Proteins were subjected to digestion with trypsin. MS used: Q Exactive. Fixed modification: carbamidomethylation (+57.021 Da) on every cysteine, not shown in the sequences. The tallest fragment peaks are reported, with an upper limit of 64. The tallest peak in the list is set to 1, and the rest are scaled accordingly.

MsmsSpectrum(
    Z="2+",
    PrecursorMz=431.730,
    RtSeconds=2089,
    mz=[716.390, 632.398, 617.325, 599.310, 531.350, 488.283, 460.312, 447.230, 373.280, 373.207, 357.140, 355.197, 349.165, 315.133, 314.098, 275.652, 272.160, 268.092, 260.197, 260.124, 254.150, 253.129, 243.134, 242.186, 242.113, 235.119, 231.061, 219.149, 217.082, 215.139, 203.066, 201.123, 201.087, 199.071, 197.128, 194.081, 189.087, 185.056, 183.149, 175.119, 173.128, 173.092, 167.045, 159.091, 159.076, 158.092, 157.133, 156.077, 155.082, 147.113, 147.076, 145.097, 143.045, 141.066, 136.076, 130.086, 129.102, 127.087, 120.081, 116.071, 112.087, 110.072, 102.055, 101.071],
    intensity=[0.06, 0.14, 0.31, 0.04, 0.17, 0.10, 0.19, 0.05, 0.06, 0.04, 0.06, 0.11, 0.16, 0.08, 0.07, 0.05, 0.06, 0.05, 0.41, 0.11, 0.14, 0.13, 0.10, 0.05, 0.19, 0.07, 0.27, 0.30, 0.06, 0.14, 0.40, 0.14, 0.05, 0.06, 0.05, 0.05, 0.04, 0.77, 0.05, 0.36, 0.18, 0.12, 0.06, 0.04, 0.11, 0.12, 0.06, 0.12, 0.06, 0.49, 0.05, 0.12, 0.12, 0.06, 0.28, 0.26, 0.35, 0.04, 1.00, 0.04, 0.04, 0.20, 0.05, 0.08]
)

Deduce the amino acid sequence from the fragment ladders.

Neutral precursor mass: 861.445 Da, from m/z 431.730 at charge 2+.

We read the y series from the C-terminus, starting from water plus a proton (19.018):
y1 147.113: +128.095 = K
y2 260.197: +113.084 = L/I
y3 373.280: +113.083 = L/I
y4 460.312: +87.032 = S
y5 531.350: +71.038 = A
y6 632.398: +101.048 = T
From the last y ion up to MH+: 230.05 = perhaps D + D

That gives {230.05}TASLLK; these steps do not settle the rest. Each L may be isoleucine.

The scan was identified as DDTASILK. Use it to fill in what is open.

DD weighs 230.054, for the gap of 230.05.
The whole peptide comes to 861.444 Da, against 861.445 measured.

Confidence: 0.99
Fragment ions: y1 147.113, y2 260.197, y3 373.280, y4 460.312, y5 531.350, y6 632.398, b2 231.061, y1-H2O 129.102, y1-NH3 130.086, y2-H2O 242.186, b3-H2O 314.098, a2 203.066, TAS-H2O internal 242.113, ASI-H2O internal 254.150, TAS internal 260.124, ASI internal 272.160, TASI internal 373.207